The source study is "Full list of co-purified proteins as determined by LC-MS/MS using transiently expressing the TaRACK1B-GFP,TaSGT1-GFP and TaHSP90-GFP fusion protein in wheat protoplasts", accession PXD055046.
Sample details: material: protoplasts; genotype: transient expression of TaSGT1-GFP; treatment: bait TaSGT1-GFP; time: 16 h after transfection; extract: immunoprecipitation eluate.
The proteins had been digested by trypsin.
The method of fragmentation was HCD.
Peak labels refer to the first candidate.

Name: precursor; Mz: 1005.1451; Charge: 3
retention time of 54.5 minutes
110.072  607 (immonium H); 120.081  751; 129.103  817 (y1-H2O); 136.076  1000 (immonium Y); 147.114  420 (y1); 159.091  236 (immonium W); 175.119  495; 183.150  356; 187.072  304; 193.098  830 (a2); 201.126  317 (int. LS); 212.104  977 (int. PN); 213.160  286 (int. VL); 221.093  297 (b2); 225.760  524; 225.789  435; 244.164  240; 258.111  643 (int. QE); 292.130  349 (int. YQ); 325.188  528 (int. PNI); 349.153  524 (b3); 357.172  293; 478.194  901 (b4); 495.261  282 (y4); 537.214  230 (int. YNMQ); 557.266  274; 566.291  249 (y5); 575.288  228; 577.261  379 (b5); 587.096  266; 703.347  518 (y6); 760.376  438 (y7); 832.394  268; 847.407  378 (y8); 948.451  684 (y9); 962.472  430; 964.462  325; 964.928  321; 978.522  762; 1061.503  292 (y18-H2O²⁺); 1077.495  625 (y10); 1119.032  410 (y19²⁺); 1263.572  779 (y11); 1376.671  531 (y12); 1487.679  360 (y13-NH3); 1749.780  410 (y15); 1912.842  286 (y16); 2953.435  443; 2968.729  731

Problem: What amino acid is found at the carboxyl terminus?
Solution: Residue: lysine (K).

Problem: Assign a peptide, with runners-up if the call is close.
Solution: {"GYQEVLSPNIYNMQLWETSGHAANYK": 0.99}

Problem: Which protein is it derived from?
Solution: threonine--tRNA ligase (LOC123077106, A0A3B6GQ83), residues 361 to 386 (not unique: other genes encoding it, 2).

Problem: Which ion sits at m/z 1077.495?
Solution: Peak m/z 1077.495 -> y10: the last 10 residues (ETSGHAANYK), charge 1+.

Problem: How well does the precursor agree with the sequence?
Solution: Calc. m/z 1005.1431, error +1.9 ppm.